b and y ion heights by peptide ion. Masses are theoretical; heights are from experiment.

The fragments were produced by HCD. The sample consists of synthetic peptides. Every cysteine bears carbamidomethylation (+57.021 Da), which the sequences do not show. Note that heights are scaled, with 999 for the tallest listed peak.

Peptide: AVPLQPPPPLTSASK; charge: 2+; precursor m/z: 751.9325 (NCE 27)
- 171.113 : 3 [b2]
- 268.166 : 22 [b3]
- 381.250 : 25 [b4]
- 449.256 : 63 [y9^2]
- 497.782 : 81 [y10^2]
- 509.308 : 117 [b5]
- 561.811 : 20 [y11^2]
- 606.361 : 7 [b6]
- 666.880 : 286 [y13^2]
- 703.398 : 4 [y7]
- 703.414 : 4 [b7]
- 800.451 : 44 [y8]
- 800.466 : 44 [b8]
- 897.504 : 95 [y9]
- 897.519 : 95 [b9]
- 994.557 : 999 [y10]
- 1122.615 : 21 [y11]
- 1235.699 : 5 [y12]
- 1332.752 : 5 [y13]

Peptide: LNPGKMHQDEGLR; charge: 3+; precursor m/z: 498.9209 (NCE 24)
- 175.119 : 5 [y1]
- 228.134 : 154 [b2]
- 345.224 : 7 [y3]
- 359.180 : 2 [y6^2]
- 427.709 : 5 [y7^2]
- 474.267 : 20 [y4]
- 557.277 : 9 [y9^2]
- 585.788 : 34 [y10^2]
- 589.294 : 13 [y5]
- 634.314 : 999 [y11^2]
- 691.336 : 44 [y12^2]
- 717.353 : 14 [y6]
- 778.403 : 2 [b7]
- 854.411 : 16 [y7]
- 985.452 : 12 [y8]

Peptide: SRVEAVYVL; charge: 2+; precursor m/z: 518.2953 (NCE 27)
- 132.102 : 140 [y1]
- 231.170 : 148 [y2]
- 321.682 : 29 [b6^2]
- 394.234 : 9 [y3]
- 403.214 : 61 [b7^2]
- 452.748 : 12 [b8^2]
- 472.251 : 14 [b4]
- 543.289 : 51 [b5]
- 642.357 : 460 [b6]
- 805.420 : 999 [b7]
- 904.489 : 263 [b8]

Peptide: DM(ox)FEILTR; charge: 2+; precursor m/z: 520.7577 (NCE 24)
- 175.119 : 48 [y1]
- 263.070 : 586 [b2]
- 276.167 : 145 [y2]
- 389.251 : 260 [y3]
- 389.727 : 19 [y6^2]
- 410.138 : 127 [b3]
- 463.244 : 64 [y7^2]
- 502.335 : 290 [y4]
- 539.181 : 147 [b4]
- 631.377 : 366 [y5]
- 652.265 : 69 [b5]
- 765.349 : 29 [b6]
- 778.446 : 999 [y6]
- 866.396 : 13 [b7]

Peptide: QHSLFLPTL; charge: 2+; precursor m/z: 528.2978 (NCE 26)
- 132.102 : 88 [y1]
- 233.150 : 98 [y2]
- 266.125 : 43 [b2]
- 307.158 : 4 [b5^2]
- 330.202 : 810 [y3]
- 353.157 : 20 [b3]
- 363.700 : 29 [b6^2]
- 412.227 : 82 [b7^2]
- 443.286 : 58 [y4]
- 462.751 : 34 [b8^2]
- 466.241 : 31 [b4]
- 613.309 : 199 [b5]
- 726.393 : 999 [b6]
- 823.446 : 18 [b7]
- 924.494 : 73 [b8]

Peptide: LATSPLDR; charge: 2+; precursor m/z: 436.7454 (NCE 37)
- 175.119 : 880 [y1]
- 185.128 : 472 [b2]
- 250.645 : 516 [y4^2]
- 286.176 : 48 [b3]
- 290.146 : 139 [y2]
- 294.161 : 23 [y5^2]
- 403.230 : 213 [y3]
- 500.283 : 999 [y4]
- 587.315 : 420 [y5]
- 688.362 : 952 [y6]
- 759.400 : 452 [y7]

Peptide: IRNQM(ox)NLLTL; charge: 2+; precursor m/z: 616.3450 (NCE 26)
- 132.102 : 99 [y1]
- 233.150 : 426 [y2]
- 384.235 : 145 [b3]
- 387.190 : 999 [b6^2]
- 443.732 : 301 [b7^2]
- 500.274 : 403 [b8^2]
- 550.798 : 267 [b9^2]
- 773.372 : 114 [b6]
- 886.456 : 297 [b7]
- 999.540 : 613 [b8]

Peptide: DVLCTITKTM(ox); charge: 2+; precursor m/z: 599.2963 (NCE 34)
- 166.053 : 194 [y1]
- 215.103 : 999 [b2]
- 267.101 : 290 [y2]
- 305.167 : 8 [y5^2]
- 328.187 : 285 [b3]
- 395.196 : 400 [y3]
- 435.707 : 102 [y7^2]
- 466.250 : 10 [b8^2]
- 488.217 : 20 [b4]
- 492.249 : 26 [y8^2]
- 496.244 : 647 [y4]
- 589.265 : 27 [b5]
- 609.328 : 334 [y5]
- 702.349 : 10 [b6]
- 710.375 : 563 [y6]
- 870.406 : 317 [y7]
- 983.490 : 74 [y8]
- 1032.539 : 13 [b9]

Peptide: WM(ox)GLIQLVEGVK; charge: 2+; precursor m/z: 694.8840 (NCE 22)
- 147.113 : 121 [y1]
- 246.181 : 6 [y2]
- 303.203 : 77 [y3]
- 334.122 : 394 [b2]
- 391.143 : 68 [b3]
- 432.245 : 112 [y4]
- 504.228 : 212 [b4]
- 531.314 : 71 [y5]
- 601.844 : 92 [y11^2]
- 617.312 : 114 [b5]
- 644.398 : 92 [y6]
- 745.370 : 36 [b6]
- 772.456 : 268 [y7]
- 858.454 : 36 [b7]
- 885.540 : 377 [y8]
- 957.523 : 53 [b8]
- 998.624 : 58 [y9]
- 1055.646 : 999 [y10]
- 1086.565 : 36 [b9]
- 1143.587 : 13 [b10]
- 1202.681 : 91 [y11]
- 1242.655 : 85 [b11]

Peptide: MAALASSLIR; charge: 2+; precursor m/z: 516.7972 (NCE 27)
- 175.119 : 75 [y1]
- 203.085 : 436 [b2]
- 274.122 : 628 [b3]
- 288.203 : 41 [y2]
- 380.240 : 12 [y7^2]
- 387.206 : 101 [b4]
- 401.287 : 28 [y3]
- 415.758 : 25 [y8^2]
- 458.243 : 39 [b5]
- 488.319 : 97 [y4]
- 575.351 : 493 [y5]
- 646.388 : 999 [y6]
- 759.472 : 448 [y7]
- 830.509 : 666 [y8]
- 901.547 : 272 [y9]

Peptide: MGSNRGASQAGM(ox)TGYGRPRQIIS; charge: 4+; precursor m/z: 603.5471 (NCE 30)
- 106.050 : 29 [y1]
- 189.069 : 69 [b2]
- 219.134 : 8 [y2]
- 273.626 : 4 [b5^2]
- 276.101 : 13 [b3]
- 337.656 : 19 [b7^2]
- 381.172 : 28 [b8^2]
- 445.201 : 39 [b9^2]
- 460.277 : 4 [y4]
- 463.780 : 5 [y8^2]
- 465.578 : 6 [y12^3]
- 480.719 : 34 [b10^2]
- 508.265 : 14 [y14^3]
- 509.230 : 10 [b11^2]
- 546.245 : 9 [b5]
- 573.823 : 79 [y10^2]
- 624.346 : 162 [y11^2]
- 674.304 : 65 [b7]
- 674.681 : 10 [y19^3]
- 697.864 : 92 [y12^2]
- 712.696 : 42 [y20^3]
- 726.375 : 378 [y13^2]
- 731.685 : 10 [b21^3]
- 741.706 : 217 [y21^3]
- 760.714 : 999 [y22^3]
- 761.893 : 320 [y14^2]
- 825.923 : 36 [y15^2]
- 869.439 : 27 [y16^2]
- 889.394 : 40 [b9]
- 933.468 : 10 [y18^2]
- 960.432 : 17 [b10]
- 1017.453 : 6 [b11]

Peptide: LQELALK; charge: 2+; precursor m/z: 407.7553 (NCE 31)
- 147.113 : 420 [y1]
- 242.150 : 435 [b2]
- 260.197 : 341 [y2]
- 331.234 : 297 [y3]
- 351.213 : 41 [y6^2]
- 371.193 : 136 [b3]
- 444.318 : 289 [y4]
- 484.277 : 30 [b4]
- 573.361 : 999 [y5]
- 701.419 : 620 [y6]

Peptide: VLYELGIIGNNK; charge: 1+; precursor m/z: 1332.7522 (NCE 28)
- 432.220 : 624 [y4]
- 505.266 : 133 [b4]
- 545.304 : 999 [y5]
- 618.350 : 153 [b5]
- 658.388 : 264 [y6]
- 675.371 : 764 [b6]
- 715.410 : 805 [y7]
- 788.455 : 908 [b7]
- 828.494 : 467 [y8]
- 901.539 : 328 [b8]
- 957.536 : 188 [y9]
- 958.561 : 167 [b9]
- 1120.600 : 347 [y10]
- 1186.647 : 83 [b11]

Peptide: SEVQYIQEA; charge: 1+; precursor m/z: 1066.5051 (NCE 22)
- 217.082 : 24 [b2]
- 316.150 : 50 [b3]
- 347.156 : 123 [y3]
- 444.209 : 177 [b4]
- 460.240 : 93 [y4]
- 607.272 : 796 [b5]
- 623.304 : 221 [y5]
- 720.356 : 999 [b6]
- 751.362 : 141 [y6]
- 848.415 : 376 [b7]
- 850.430 : 67 [y7]
- 977.457 : 674 [b8]